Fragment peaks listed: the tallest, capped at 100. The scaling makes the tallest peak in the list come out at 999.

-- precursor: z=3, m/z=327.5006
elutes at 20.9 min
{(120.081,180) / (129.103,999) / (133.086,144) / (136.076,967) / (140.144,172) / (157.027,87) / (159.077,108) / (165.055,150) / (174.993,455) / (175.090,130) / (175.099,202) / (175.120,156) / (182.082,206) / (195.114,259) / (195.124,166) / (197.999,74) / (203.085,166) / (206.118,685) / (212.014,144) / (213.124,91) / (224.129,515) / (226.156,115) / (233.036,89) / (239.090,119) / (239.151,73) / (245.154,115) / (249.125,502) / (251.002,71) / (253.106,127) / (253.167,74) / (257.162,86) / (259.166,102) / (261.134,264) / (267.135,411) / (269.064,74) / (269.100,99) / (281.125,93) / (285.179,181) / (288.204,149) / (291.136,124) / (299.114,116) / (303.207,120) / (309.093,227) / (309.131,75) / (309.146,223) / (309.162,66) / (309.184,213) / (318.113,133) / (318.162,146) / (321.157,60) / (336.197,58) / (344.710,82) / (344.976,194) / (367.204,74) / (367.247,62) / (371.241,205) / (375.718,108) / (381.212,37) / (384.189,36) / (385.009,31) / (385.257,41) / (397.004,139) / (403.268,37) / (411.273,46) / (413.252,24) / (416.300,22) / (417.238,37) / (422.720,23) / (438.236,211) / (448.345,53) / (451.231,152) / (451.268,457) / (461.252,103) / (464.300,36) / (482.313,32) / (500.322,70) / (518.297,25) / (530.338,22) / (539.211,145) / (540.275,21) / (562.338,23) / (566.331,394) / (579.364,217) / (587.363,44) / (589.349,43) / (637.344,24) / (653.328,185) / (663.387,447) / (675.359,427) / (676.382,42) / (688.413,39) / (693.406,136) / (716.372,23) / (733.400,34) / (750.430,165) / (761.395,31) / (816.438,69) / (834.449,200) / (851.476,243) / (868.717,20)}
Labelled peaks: y1 182.082, y3 381.212, y4 438.236, y5 566.331, y6 663.387, b2 203.085, b3 318.113, a2 175.090, Imm-Y 136.076
Candidates, best first:
1. MADPKGKAY (prob. 99%)
Chemical formula: C43H69N11O13S; Calculated mass: 979.4797 Da; Matched intensity: 17%; Bonds covered: 6 of 8; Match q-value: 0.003; Source protein: Distal membrane-arm assembly complex protein 1 (DMAC1, Q96GE9); Location: 105-113; Species: Homo sapiens; Order not fixed by the main ion series: M1-A2, K7-A8

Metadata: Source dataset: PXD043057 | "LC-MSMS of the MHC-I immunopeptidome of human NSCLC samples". Organism of origin: Homo sapiens. Recorded for this sample: material: lung tumor tissue; clinical group: non-small cell lung carcinoma; extract: MHC class I immunoprecipitation (W6/32), eluted peptides. The experiment did not involve protease digestion of the sample. MS instrument: orbitrap.